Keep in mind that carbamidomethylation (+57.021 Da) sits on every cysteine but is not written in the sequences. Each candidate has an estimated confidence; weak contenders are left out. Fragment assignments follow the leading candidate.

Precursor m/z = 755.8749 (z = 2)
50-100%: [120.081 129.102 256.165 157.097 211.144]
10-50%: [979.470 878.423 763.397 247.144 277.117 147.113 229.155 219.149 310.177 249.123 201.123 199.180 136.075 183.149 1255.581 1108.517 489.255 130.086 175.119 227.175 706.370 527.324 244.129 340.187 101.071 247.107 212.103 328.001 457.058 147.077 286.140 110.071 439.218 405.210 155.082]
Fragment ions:
m/z 120.08: Imm-F
m/z 129.10: a2
m/z 130.09: y1-NH3
m/z 136.08: Imm-Y
m/z 147.11: y1
m/z 155.08: internal GP
m/z 157.10: b2
m/z 183.15: internal PL-CO
m/z 211.14: internal PL
m/z 212.10: internal GGP
m/z 219.15: internal VF-CO
m/z 247.14: internal VF
m/z 249.12: internal FE-CO
m/z 256.17: b3
m/z 277.12: internal FE
m/z 310.18: y2
m/z 340.19: internal PLE
m/z 439.22: y3
m/z 706.37: y6
m/z 763.40: y7
m/z 878.42: y8
m/z 979.47: y9
m/z 1108.52: y10
m/z 1255.58: y11
Peptide matches: {"GVVFETN(+0.98)GGPLEYK": "99%"}
Modifications: deamidation on N7; Molecular formula: C69H103N15O23; Theoretical neutral mass: 1509.7351 Da; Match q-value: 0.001; Protein: alcohol dehydrogenase (DASC09_039160, A0AAV5QPU9); Residues: 11-24; Observed mass: 1509.735 Da

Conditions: The sample is from Saccharomycopsis capsularis. The sample: strain: CBS5638; material: cells; time: 3 days (vegetative growth); medium: YPD agar. The proteins underwent trypsin digestion. For these measurements the instrument was Q Exactive and fragmentation was done by HCD.